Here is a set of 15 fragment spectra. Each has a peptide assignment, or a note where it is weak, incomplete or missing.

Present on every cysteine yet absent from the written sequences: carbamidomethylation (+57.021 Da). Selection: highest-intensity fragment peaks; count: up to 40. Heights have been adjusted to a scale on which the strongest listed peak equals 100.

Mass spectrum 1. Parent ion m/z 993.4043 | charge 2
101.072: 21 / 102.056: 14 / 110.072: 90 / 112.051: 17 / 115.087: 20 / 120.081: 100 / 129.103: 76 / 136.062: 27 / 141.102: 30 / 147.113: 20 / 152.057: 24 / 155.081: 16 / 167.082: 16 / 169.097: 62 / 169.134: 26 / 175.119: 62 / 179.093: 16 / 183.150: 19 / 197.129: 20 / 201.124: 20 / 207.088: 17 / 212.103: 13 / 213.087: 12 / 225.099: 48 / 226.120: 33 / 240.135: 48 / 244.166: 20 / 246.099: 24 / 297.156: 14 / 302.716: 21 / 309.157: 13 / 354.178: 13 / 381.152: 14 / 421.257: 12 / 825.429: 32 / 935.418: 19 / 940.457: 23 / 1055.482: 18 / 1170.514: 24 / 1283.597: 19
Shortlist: {"HSSSS(ph)HLDDDQFEFVR": "tentative", "HSSS(ph)SHLDDDQFEFVR": "speculative", "HSS(ph)SSHLDDDQFEFVR": "speculative"}
The doubt is over which residue is modified.
Fragment assignments, assuming the first: {"120.081": "F immonium", "110.072": "H immonium", "175.119": "y1", "225.099": "b2", "825.429": "y6", "1170.514": "y9", "940.457": "y7", "101.072": "Q immonium", "1283.597": "y10", "1055.482": "y8", "207.088": "b2-H2O", "381.152": "b4-H2O", "102.056": "E immonium", "421.257": "y3"}

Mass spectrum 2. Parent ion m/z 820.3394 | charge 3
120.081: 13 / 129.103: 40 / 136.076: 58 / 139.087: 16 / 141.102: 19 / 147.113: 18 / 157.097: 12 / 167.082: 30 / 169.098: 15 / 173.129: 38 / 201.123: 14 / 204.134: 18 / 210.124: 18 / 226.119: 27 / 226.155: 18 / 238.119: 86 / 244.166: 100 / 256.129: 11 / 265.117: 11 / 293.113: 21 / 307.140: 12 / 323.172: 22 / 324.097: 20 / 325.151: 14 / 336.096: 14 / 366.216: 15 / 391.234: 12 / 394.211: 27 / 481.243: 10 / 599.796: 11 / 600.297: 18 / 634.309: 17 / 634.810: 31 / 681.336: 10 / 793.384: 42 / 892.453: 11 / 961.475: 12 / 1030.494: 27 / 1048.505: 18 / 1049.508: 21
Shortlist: {"SLYEAS(ph)PGGERTT(ph)PNGSVYEGK": "speculative", "SLYEAS(ph)PGGERTTPNGS(ph)VYEGK": "speculative", "SLYEASPGGERTT(ph)PNGS(ph)VYEGK": "speculative", "SLYEAS(ph)PGGERT(ph)TPNGSVYEGK": "speculative"}
The doubt is over which residue is modified.
Fragment assignments, assuming the first: {"136.076": "Y immonium", "129.103": "y1-H2O", "173.129": "a2", "147.113": "y1", "204.134": "y2", "201.123": "b2"}

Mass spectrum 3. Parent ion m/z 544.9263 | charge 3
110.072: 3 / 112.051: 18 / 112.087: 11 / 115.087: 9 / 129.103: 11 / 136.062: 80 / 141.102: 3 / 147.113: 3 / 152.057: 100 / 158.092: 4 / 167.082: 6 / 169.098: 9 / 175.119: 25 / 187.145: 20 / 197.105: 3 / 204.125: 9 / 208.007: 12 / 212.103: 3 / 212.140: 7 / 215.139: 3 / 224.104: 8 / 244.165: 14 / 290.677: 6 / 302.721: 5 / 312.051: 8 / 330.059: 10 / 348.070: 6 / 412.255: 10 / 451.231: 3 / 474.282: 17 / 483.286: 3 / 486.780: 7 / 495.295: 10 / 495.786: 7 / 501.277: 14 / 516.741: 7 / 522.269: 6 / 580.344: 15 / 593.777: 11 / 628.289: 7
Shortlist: {"AGT(ph)PAAASSSTAPAPAPK": "tentative", "AGTPAAASSS(ph)TAPAPAPK": "speculative", "AGTPAAASSST(ph)APAPAPK": "speculative", "AGTPAAASS(ph)STAPAPAPK": "speculative"}
The doubt is over which residue is modified.
Fragment assignments, assuming the first: {"580.344": "y6", "244.165": "y2", "129.103": "y1-H2O", "412.255": "y4", "522.269": "b7-H3PO4", "290.677": "y6++", "212.103": "b3-H3PO4", "483.286": "y5", "147.113": "y1", "451.231": "b6-H3PO4"}

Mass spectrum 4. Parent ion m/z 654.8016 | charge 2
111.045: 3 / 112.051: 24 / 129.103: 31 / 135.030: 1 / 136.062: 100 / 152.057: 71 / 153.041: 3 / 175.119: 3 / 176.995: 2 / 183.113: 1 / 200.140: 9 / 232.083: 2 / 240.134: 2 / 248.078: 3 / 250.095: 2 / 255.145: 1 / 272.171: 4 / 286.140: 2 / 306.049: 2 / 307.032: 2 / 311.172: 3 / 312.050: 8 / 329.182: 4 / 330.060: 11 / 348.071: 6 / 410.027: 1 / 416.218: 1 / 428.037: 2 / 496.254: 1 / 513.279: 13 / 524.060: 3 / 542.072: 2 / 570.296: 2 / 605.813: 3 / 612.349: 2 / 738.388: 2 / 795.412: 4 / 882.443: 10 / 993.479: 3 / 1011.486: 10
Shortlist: {"AKESGGS(ph)VPGSPR": "firm"}
Modified residues: phosphorylation on S7 | Molecular formula: C50H86N17O22P
Fragment assignments: {"513.279": "y5", "882.443": "y10-H3PO4", "1011.486": "y11-H3PO4", "200.140": "b2", "329.182": "b3", "272.171": "y2", "605.813": "precursor-H3PO4++", "175.119": "y1", "311.172": "b3-H2O", "570.296": "y12-H3PO4++", "612.349": "y6", "738.388": "y8-H3PO4", "416.218": "b4", "183.113": "b2-NH3", "255.145": "y2-NH3", "496.254": "y5-NH3"}

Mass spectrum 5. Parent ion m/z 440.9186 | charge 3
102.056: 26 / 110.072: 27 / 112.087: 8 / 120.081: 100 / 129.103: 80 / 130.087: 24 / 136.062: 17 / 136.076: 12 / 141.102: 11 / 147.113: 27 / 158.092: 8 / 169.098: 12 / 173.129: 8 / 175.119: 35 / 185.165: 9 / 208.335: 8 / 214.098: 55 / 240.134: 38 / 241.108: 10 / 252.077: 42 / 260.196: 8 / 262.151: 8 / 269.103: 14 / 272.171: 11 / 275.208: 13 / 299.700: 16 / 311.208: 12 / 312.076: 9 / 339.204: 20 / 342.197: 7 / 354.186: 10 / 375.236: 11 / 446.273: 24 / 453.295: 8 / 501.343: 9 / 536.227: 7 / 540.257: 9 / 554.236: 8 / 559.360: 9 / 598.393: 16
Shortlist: {"RKS(ph)VTAPAAVIK": "tentative", "RKSVT(ph)APAAVIK": "tentative"}
The doubt is over which residue is modified.
Fragment assignments, assuming the first: {"129.103": "y1-H2O", "147.113": "y1", "130.087": "y1-NH3", "598.393": "y6", "299.700": "y6++", "501.343": "y5", "260.196": "y2", "112.087": "R-NH3 immonium", "453.295": "b4-H3PO4"}

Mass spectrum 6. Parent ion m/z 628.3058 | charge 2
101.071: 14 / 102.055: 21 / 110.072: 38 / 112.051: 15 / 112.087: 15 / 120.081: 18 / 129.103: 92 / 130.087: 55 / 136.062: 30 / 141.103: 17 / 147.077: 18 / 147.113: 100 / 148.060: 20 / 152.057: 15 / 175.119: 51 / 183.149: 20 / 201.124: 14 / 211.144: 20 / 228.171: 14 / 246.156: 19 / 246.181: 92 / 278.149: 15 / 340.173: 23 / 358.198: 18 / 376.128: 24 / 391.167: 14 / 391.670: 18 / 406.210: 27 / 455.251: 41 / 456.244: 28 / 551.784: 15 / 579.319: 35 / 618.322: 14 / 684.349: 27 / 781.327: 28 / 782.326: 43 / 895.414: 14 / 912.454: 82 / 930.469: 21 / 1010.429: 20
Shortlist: {"RNS(ph)SSGLLDVK": "tentative", "RNSS(ph)SGLLDVK": "speculative", "RNSSS(ph)GLLDVK": "speculative"}
The doubt is over which residue is modified.
Fragment assignments, assuming the first: {"147.113": "y1", "246.181": "y2", "129.103": "y1-H2O", "912.454": "b9-H3PO4", "130.087": "y1-NH3", "782.326": "b7", "579.319": "precursor-H3PO4++", "684.349": "b7-H3PO4", "340.173": "b3-H3PO4", "1010.429": "b9", "391.670": "b7++", "112.087": "R-NH3 immonium", "228.171": "y2-H2O", "895.414": "b8"}

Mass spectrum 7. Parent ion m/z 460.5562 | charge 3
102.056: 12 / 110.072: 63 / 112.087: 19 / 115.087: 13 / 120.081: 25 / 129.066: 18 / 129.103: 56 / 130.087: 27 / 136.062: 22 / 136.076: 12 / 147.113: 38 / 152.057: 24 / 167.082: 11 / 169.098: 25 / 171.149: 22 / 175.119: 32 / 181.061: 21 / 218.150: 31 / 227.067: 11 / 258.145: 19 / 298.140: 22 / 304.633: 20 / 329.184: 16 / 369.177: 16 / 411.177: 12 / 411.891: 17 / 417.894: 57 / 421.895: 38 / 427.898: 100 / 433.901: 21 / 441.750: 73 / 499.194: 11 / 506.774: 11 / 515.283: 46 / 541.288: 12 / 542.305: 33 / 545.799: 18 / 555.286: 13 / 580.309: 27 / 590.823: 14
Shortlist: {"S(ph)SSRPSRPNVGR": "tentative", "SSS(ph)RPSRPNVGR": "speculative", "SS(ph)SRPSRPNVGR": "speculative"}
The doubt is over which residue is modified.
Fragment assignments, assuming the first: {"427.898": "precursor-H3PO4+++", "441.750": "y8++", "542.305": "y5", "175.119": "y1", "112.087": "R-NH3 immonium"}

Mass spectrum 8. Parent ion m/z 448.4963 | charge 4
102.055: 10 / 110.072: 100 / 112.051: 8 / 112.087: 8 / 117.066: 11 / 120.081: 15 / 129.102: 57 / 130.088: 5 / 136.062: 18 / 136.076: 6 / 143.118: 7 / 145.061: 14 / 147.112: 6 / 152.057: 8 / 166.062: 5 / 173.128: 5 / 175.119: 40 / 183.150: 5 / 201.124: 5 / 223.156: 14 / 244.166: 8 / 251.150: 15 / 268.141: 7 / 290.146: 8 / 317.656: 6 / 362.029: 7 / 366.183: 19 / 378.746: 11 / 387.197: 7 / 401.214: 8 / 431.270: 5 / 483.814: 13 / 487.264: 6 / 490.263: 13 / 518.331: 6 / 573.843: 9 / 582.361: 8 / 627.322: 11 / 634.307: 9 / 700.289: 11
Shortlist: {"SGSGIKQS(ph)PISKPIRR": "good"}
Modified residues: phosphorylation on S8 | Molecular formula: C73H132N25O25P
Fragment assignments: {"175.119": "y1", "145.061": "b2", "483.814": "y8++", "117.066": "a2", "378.746": "y6++", "112.087": "R-NH3 immonium", "582.361": "y10-H3PO4++", "518.331": "y9-H3PO4++"}

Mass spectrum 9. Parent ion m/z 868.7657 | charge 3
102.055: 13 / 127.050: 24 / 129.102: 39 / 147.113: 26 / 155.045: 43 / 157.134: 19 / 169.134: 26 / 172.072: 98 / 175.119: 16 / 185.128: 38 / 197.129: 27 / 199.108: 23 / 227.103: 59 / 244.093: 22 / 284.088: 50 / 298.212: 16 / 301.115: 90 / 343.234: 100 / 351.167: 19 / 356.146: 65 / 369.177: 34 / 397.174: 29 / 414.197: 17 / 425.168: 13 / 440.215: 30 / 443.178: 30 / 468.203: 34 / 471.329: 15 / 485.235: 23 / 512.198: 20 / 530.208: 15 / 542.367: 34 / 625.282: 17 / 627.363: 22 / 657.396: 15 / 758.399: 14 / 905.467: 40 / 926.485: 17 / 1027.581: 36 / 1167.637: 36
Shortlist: {"GNELAIVPEESSIAS(ph)PSSVDAKPVK": "good"}
Modified residues: phosphorylation on S15 | Molecular formula: C109H183N28O43P
Fragment assignments: {"343.234": "y3", "172.072": "b2", "301.115": "b3", "356.146": "internal-PEE", "227.103": "internal-PE", "284.088": "b3-NH3", "155.045": "b2-NH3", "905.467": "b9-H2O", "129.102": "y1-H2O", "185.128": "internal-LA", "1167.637": "y12-H3PO4", "1027.581": "y10", "542.367": "y5", "443.178": "internal-PEES", "397.174": "b4-NH3", "197.129": "internal-VP", "147.113": "y1", "169.134": "internal-VP-CO", "199.108": "internal-PE-CO", "485.235": "b5", "244.093": "internal-NE", "157.134": "internal-LA-CO", "414.197": "b4", "298.212": "internal-LAI", "471.329": "y4", "530.208": "internal-PEESS", "657.396": "y6", "102.055": "E immonium"}

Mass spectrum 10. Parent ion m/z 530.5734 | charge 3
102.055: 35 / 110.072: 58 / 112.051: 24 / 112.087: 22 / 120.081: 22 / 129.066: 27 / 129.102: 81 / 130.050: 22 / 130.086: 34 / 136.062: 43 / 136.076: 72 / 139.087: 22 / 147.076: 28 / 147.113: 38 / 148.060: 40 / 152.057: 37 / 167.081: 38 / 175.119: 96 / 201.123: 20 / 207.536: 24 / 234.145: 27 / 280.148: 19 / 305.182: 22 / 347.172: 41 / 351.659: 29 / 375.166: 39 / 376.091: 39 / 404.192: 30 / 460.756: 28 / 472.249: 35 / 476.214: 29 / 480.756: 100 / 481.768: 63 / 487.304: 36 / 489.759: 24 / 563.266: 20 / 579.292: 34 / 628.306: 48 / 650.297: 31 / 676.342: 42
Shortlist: {"S(ph)SSRIDLTSEEASK": "speculative", "SSS(ph)RIDLTSEEASK": "speculative", "SS(ph)SRIDLTSEEASK": "speculative"}
The doubt is over which residue is modified.
Fragment assignments, assuming the first: {"129.102": "y1-H2O", "628.306": "b6-H3PO4", "147.113": "y1", "102.055": "E immonium", "130.086": "y1-NH3", "650.297": "y6", "234.145": "y2", "305.182": "y3", "112.087": "R-NH3 immonium", "563.266": "y5"}

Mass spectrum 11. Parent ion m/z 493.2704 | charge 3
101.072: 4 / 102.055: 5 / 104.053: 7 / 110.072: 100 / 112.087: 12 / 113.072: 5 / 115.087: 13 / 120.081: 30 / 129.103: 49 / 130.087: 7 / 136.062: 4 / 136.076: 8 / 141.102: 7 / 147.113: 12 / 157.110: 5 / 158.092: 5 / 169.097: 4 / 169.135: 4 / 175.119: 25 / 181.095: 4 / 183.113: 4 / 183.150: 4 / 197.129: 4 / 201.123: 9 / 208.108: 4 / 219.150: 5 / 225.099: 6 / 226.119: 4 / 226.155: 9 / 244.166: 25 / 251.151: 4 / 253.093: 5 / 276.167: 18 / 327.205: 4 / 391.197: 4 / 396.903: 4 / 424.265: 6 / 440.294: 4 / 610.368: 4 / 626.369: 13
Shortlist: {"KKRPLDAMLT(ph)PK": "firm"}
Modified residues: phosphorylation on T10 | Molecular formula: C62H113N18O19PS
Fragment assignments: {"129.103": "b2++", "244.166": "y2", "626.369": "y11-H3PO4++", "147.113": "y1", "112.087": "R-NH3 immonium", "226.155": "y2-H2O", "104.053": "M immonium", "130.087": "y1-NH3", "440.294": "y4-H3PO4", "327.205": "y3-H3PO4"}

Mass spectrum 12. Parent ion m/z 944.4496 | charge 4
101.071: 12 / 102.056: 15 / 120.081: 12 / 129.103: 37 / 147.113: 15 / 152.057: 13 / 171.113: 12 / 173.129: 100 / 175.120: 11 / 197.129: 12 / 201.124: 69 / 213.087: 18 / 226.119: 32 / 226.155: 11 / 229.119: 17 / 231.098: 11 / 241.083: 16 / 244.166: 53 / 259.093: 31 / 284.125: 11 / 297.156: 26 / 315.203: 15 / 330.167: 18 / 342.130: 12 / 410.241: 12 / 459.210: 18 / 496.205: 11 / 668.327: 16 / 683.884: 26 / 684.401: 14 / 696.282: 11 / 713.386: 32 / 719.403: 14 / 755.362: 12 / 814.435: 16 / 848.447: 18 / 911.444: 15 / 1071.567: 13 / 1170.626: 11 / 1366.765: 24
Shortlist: {"TVEEPQALEETAAVETS(ph)DVEEAPVVEKTPATEAPK": "tentative", "TVEEPQALEET(ph)AAVETSDVEEAPVVEKTPATEAPK": "speculative", "TVEEPQALEETAAVET(ph)SDVEEAPVVEKTPATEAPK": "speculative"}
The doubt is over which residue is modified.
Fragment assignments, assuming the first: {"173.129": "a2", "201.124": "b2", "244.166": "y2", "129.103": "y1-H2O", "226.119": "internal-PQ", "713.386": "y7", "259.093": "internal-EE", "297.156": "internal-PQA", "683.884": "y13++", "1366.765": "y13", "213.087": "internal-ET-H2O", "848.447": "y16++", "459.210": "b4", "330.167": "b3", "229.119": "internal-VE", "668.327": "internal-PQALEE", "241.083": "internal-EE-H2O", "814.435": "y8", "315.203": "y3", "147.113": "y1", "102.056": "E immonium", "719.403": "y14++", "1071.567": "y10", "197.129": "internal-PV", "410.241": "internal-PQAL", "171.113": "internal-AV", "755.362": "b7", "101.071": "Q immonium", "231.098": "internal-ET", "226.155": "y2-H2O"}

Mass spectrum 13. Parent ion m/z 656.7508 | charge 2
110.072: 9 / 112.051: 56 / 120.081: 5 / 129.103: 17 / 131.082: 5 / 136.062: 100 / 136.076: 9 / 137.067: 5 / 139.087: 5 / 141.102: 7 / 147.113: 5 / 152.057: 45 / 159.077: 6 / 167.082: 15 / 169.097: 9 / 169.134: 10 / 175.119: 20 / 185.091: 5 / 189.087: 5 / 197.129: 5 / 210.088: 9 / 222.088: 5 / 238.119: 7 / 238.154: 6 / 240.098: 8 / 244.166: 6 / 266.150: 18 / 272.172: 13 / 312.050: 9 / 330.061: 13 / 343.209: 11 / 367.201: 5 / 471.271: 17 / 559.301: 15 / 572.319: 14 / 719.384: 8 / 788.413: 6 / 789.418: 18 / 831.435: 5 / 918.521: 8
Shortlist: {"GTS(ph)TS(ph)FTGAPAR": "tentative", "GTST(ph)S(ph)FTGAPAR": "tentative", "GTS(ph)T(ph)SFTGAPAR": "speculative"}
The doubt is over which residue is modified.
Fragment assignments, assuming the first: {"175.119": "y1", "471.271": "y5", "572.319": "y6", "343.209": "y3", "719.384": "y7", "159.077": "b2", "788.413": "y8-H3PO4", "120.081": "F immonium", "131.082": "a2"}

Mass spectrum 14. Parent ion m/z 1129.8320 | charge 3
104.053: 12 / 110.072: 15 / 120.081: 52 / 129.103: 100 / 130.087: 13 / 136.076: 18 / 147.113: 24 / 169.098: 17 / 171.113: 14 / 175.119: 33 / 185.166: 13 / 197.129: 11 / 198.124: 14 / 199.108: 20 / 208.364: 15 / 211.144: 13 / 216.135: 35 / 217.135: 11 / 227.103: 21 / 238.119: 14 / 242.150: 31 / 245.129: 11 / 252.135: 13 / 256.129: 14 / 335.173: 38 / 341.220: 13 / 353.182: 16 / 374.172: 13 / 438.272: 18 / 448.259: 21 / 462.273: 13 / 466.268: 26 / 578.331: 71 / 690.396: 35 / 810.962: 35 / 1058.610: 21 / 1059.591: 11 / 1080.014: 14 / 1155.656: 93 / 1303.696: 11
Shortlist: {"NMS(ph)DTEDDMKM(ox)PEFPPGTLPPTGLPGTFLR": "speculative", "NMS(ph)DTEDDM(ox)KMPEFPPGTLPPTGLPGTFLR": "speculative", "NM(ox)S(ph)DTEDDMKMPEFPPGTLPPTGLPGTFLR": "speculative", "NM(ox)SDT(ph)EDDMKMPEFPPGTLPPTGLPGTFLR": "speculative"}
The doubt is over which residue is modified.
Fragment assignments, assuming the first: {"1155.656": "y11", "578.331": "y11++", "120.081": "F immonium", "690.396": "y6", "810.962": "y16++", "175.119": "y1", "466.268": "internal-PPGTL", "1058.610": "y10", "353.182": "internal-PPGT", "256.129": "internal-PGT", "238.119": "internal-PGT-H2O", "252.135": "internal-PPG", "374.172": "internal-PEF", "104.053": "M immonium"}

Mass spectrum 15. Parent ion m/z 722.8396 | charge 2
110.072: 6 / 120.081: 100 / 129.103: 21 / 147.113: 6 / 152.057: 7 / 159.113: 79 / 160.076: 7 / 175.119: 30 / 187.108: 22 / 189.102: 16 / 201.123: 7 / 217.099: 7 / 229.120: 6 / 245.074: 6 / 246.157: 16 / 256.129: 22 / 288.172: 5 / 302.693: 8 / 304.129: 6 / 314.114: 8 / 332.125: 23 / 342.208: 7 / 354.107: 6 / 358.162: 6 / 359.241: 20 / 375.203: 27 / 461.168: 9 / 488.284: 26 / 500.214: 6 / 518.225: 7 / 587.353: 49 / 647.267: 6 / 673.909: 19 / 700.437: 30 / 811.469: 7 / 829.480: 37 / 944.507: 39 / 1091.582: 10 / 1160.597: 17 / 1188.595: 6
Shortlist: {"SVS(ph)FDEIVEIAR": "firm"}
Modified residues: phosphorylation on S3 | Molecular formula: C60H98N15O24P
Fragment assignments: {"120.081": "F immonium", "159.113": "a2", "587.353": "y5", "944.507": "y8", "829.480": "y7", "700.437": "y6", "175.119": "y1", "488.284": "y4", "187.108": "b2", "256.129": "b3-H3PO4", "359.241": "y3", "1160.597": "y10-H3PO4", "246.157": "y2", "1091.582": "y9", "201.123": "internal-VE-CO", "811.469": "y7-H2O", "518.225": "b5-H3PO4", "354.107": "b3", "229.120": "internal-VE", "358.162": "internal-DEI", "647.267": "b6-H3PO4"}

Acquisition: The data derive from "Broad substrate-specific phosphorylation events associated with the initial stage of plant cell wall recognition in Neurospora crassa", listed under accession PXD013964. The sample derives from Neurospora crassa. The protease used was trypsin. Spectra from Q Exactive.